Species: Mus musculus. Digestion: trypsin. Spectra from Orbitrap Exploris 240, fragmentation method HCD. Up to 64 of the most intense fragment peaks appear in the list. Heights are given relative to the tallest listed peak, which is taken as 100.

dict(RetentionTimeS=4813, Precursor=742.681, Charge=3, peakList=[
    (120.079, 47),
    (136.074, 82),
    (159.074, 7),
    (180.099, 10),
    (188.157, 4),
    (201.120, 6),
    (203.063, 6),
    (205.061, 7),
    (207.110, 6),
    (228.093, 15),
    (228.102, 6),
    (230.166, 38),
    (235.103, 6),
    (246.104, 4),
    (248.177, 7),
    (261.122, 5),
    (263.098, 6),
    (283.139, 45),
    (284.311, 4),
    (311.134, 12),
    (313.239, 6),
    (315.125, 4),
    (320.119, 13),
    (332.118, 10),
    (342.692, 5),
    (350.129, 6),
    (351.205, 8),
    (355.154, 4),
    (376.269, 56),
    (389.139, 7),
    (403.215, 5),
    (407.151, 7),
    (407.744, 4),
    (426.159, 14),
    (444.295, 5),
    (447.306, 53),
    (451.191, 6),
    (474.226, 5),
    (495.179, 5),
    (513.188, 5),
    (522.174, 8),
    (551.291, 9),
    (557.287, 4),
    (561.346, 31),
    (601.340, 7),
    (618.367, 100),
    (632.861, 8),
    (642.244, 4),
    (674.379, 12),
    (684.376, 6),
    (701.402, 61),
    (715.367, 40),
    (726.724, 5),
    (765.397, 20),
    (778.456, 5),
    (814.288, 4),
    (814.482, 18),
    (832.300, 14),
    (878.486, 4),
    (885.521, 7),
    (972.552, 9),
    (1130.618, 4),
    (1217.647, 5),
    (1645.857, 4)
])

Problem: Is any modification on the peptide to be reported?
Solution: Yes; oxidation on M15 and a TMT 6/10/11-plex tag on K19.

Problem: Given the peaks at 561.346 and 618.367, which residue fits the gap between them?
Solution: gap=57.021; residue=glycine (G); residue mass=57.021

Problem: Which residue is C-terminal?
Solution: Lysine, written K.

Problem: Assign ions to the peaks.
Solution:
- y1 +K[TMT6plex], 376.269
- y2 +A, 447.306
- y3 +N, 561.346
- y4 +G, 618.367
- y5 +M[Oxidation], 765.397
- y6 +I, 878.486
- b2 +YF, 311.134
- b3 +D, 426.159
- b4 +S, 513.188
- b7 +FGD, 832.300
- y4-17, 601.340
- y5-64, 701.402
- y6-64, 814.482
- y7-64, 885.521
- y8-64, 972.552
- y10-64, 1130.618
- y11-64, 1217.647
- b4-18, 495.179
- b5-18, 642.244
- b7-18, 814.288
- a2, 283.139
- internal SA, 159.074
- internal LS, 201.120
- internal DS, 203.063
- internal M[Oxidation]G, 205.061
- internal SF-28, 207.110
- internal SSA-18, 228.093
- internal SF, 235.103
- internal SSA, 246.104
- internal IM[Oxidation], 261.122
- internal FD, 263.098
- internal FGD, 320.119
- internal FDS-18, 332.118
- internal FDS, 350.129
- internal DSFG, 407.151
- F immonium, 120.079
- Y immonium, 136.074
- intact tag, 230.166

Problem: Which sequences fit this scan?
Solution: {"YFDSFGDLSSASAIM[Oxidation]GNAK[TMT6plex]": "99%"}

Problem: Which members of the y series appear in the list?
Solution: y1, y2, y3, y4, y5 and y6.

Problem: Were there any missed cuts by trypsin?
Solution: None were missed.

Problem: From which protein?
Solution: Hemoglobin subunit beta-1 (Hbb-b1, P02088), residues 42 to 60 (not unique: other genes encoding it, 3).

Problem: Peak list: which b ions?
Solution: b2, b3, b4 and b7.